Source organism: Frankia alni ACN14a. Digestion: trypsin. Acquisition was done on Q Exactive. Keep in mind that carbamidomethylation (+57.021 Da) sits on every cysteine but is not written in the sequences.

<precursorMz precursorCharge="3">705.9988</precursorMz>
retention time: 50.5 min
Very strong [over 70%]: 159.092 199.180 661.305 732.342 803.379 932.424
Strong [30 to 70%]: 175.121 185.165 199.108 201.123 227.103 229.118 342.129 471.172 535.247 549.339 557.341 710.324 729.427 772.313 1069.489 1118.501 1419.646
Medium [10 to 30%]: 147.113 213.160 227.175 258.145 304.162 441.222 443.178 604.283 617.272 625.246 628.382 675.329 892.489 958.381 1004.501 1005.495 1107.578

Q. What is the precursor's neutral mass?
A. The m/z less the proton mass (1.00728), all multiplied by 3, is 2114.975 Da.

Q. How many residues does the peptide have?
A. Peptide length = 18 residues.

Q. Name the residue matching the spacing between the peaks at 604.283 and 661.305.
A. The spacing comes out at 57.022. That corresponds to glycine (G), residue mass 57.021.

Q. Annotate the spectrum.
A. 175.121 -> y1, 304.162 -> y2, 441.222 -> y3, 604.283 -> y4, 661.305 -> y5, 732.342 -> y6, 803.379 -> y7, 932.424 -> y8, 1118.501 -> y9, 1419.646 -> y12, 710.324 -> y12^2+, 227.175 -> b2, 199.180 -> a2, 199.108 -> PE-CO internal, 227.103 -> PE internal, 342.129 -> PED internal, 471.172 -> PEDE internal, 617.272 -> PGFWE internal, 625.246 -> PEDEPG internal, 159.092 -> immonium W

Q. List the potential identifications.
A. LLPEDEPGFWEAAGYHER [99%]